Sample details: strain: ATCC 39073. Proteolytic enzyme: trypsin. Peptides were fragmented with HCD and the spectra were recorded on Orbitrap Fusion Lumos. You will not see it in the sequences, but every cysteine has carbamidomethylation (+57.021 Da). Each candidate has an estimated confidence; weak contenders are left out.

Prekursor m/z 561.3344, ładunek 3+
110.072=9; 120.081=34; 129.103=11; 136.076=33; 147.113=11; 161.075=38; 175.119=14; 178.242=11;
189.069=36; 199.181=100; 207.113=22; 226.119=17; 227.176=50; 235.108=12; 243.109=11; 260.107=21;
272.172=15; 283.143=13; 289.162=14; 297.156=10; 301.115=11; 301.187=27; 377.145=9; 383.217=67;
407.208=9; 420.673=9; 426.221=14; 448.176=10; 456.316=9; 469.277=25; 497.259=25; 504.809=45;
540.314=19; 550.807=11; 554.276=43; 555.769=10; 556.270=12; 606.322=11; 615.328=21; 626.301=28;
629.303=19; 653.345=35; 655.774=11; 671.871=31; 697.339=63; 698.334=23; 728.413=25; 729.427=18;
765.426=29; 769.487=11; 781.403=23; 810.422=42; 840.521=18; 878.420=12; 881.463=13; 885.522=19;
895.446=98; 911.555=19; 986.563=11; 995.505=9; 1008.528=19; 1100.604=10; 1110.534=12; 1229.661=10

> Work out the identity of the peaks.
175.119 = y1, 272.172 = y2, 729.427 = y6, 885.522 = y8, 986.563 = y9, 1100.604 = y10, 550.807 = y10(2+), 615.328 = y11(2+), 671.871 = y12(2+), 728.413 = y13(2+), 227.176 = b2, 606.322 = y11-H2O(2+), 199.181 = a2

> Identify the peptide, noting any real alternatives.
1. LIILENTGVDTLKPR (99%)
Likely co-fragmented peptide: ILNQVFTMR, charge 2, m/z 561.31; its peaks: 407.208 = y3, 469.277 = b4, 554.276 = y4, 653.345 = y5, 781.403 = y6, 895.446 = y7, 1008.528 = y8